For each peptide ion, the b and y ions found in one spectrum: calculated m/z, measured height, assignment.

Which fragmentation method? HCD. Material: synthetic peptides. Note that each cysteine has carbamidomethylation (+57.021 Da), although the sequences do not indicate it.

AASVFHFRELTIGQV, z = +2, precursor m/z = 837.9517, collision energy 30
143.081 17 b2
230.114 33 b3
246.145 25 y2
303.166 19 y3
329.182 19 b4
517.298 17 y5
613.309 22 b6
630.330 100 b11²⁺
686.872 42 b12²⁺
723.399 22 y12²⁺
779.412 64 b14²⁺
915.526 33 y8
1045.521 19 b9
1062.594 47 y9
1158.605 31 b10
1199.653 56 y10
1259.653 17 b11
1346.722 33 y11
1372.737 19 b12
1429.759 25 b13

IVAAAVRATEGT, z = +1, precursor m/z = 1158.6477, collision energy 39
213.160 76 b2
284.197 100 b3
355.234 95 b4
426.271 71 b5
525.340 18 b6
634.315 17 y6
681.441 44 b7
733.384 8 y7
752.478 8 b8
804.421 5 y8
875.458 6 y9
982.568 23 b10
1039.589 6 b11

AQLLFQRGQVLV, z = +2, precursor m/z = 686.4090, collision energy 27
118.086 13 y1
200.103 100 b2
231.170 60 y2
313.187 84 b3
426.271 20 b4
458.297 7 y4
521.793 67 b9²⁺
571.327 62 b10²⁺
573.340 9 b5
627.870 9 b11²⁺
671.420 9 y6
799.478 22 y7
857.499 9 b7
914.521 9 b8
946.547 78 y8
1042.579 36 b9
1059.631 51 y9
1141.648 62 b10
1172.715 47 y10

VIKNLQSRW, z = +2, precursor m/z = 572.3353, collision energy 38
205.097 5 y1
213.160 5 b2
341.255 2 b3
361.198 3 y2
448.230 11 y3
455.298 5 b4
466.259 23 y7²⁺
522.801 3 y8²⁺
576.289 26 y4
689.373 39 y5
803.416 100 y6
931.511 77 y7
1044.595 6 y8

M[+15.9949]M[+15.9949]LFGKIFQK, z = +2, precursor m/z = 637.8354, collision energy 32
147.113 41 y1
275.171 21 y2
295.078 94 b2
408.162 39 b3
422.240 55 y3
434.258 6 y7²⁺
490.800 9 y8²⁺
535.324 25 y4
555.231 11 b4
564.318 14 y9²⁺
612.252 2 b5
663.419 7 y5
720.440 70 y6
740.347 5 b6
853.431 11 b7
867.509 100 y7
980.593 77 y8
1000.499 11 b8
1127.628 5 y9
1128.558 7 b9

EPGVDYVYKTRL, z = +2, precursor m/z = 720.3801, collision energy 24
227.103 3 b2
284.124 2 b3
288.203 9 y2
383.193 9 b4
389.251 23 y3
471.774 29 y7²⁺
498.219 5 b5
517.346 22 y4
529.287 12 y8²⁺
578.822 6 y9²⁺
607.332 39 y10²⁺
654.833 48 b11²⁺
655.859 100 y11²⁺
661.283 5 b6
680.409 57 y5
760.351 6 b7
779.477 28 y6
923.415 2 b8
942.541 32 y7
1051.510 1 b9
1057.568 49 y8
1156.636 2 y9
1213.658 10 y10

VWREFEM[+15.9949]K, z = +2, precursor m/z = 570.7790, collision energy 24
147.113 35 y1
286.155 9 b2
294.148 63 y2
423.191 5 y3
424.208 2 b6²⁺
428.205 2 y6²⁺
442.256 8 b3
497.726 9 b7²⁺
521.245 20 y7²⁺
570.259 76 y4
699.302 6 y5
718.367 11 b5
847.410 100 b6
855.403 13 y6
994.445 29 b7
1041.482 5 y7

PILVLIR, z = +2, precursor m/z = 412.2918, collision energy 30
175.119 6 y1
211.144 29 b2
288.203 4 y2
324.228 6 b3
423.297 2 b4
500.355 100 y4
613.440 63 y5